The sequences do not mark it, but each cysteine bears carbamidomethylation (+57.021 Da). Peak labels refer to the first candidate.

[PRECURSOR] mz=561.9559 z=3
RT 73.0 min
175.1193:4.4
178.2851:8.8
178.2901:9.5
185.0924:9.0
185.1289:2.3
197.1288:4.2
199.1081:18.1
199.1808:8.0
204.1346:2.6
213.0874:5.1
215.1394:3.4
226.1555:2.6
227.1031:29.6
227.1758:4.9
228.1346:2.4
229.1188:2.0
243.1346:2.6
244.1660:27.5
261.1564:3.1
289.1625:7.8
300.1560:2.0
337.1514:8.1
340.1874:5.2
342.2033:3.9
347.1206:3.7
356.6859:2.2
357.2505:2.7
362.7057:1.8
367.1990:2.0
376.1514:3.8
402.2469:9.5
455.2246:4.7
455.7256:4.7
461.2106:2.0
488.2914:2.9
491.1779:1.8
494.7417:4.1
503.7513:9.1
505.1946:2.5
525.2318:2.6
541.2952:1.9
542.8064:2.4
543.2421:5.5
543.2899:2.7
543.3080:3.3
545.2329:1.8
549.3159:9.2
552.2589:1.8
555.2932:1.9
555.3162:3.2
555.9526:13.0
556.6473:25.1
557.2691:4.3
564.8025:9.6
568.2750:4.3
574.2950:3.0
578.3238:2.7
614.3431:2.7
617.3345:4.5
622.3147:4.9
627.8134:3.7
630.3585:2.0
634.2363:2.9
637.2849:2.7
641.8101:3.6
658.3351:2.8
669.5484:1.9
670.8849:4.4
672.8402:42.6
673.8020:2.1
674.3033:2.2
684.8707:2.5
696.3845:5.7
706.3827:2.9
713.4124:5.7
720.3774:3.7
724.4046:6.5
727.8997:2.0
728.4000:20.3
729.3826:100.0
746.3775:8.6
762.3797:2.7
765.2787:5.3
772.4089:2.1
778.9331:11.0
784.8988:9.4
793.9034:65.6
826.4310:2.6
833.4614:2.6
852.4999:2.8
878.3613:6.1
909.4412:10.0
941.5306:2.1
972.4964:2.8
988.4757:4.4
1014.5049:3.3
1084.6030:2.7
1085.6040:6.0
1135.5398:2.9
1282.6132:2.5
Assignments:
y1: 175.1193
y3: 289.1625
y4: 402.2469
y5: 549.3159
y6: 696.3845
y8: 972.4964
y9(2+): 564.8025
y10(2+): 622.3147
y11(2+): 672.8402
y12(2+): 729.3826
y13(2+): 793.9034
b2: 227.1031
b3: 340.1874
b6(2+): 356.6859
b8: 988.4757
b8(2+): 494.7417
b9: 1135.5398
b9(2+): 568.2750
b10: 1282.6132
b10(2+): 641.8101
y12-H2O(2+): 720.3774
y13-H2O(2+): 784.8988
a2: 199.1081
prec-H2O(3+): 555.9526
internal IT-H2O: 197.1288
internal IT: 215.1394
internal IGG: 228.1346
internal EI: 243.1346
Candidates, best first: {"PEITDRFEFFIGGR": "99%"}
Precursor error: +2.5 ppm | Cleavages seen: 11 of 13 | Specificity: one end was not made by the enzyme | Stretches of unproven order: F7-E8

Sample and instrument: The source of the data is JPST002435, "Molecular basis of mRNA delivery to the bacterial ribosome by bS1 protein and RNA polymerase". The sample was obtained from Escherichia coli. Recorded for this sample: fraction: peptide SEC fraction 9. Digestion was done with trypsin. The instrument was Orbitrap Fusion Lumos, and the fragmentation method was HCD.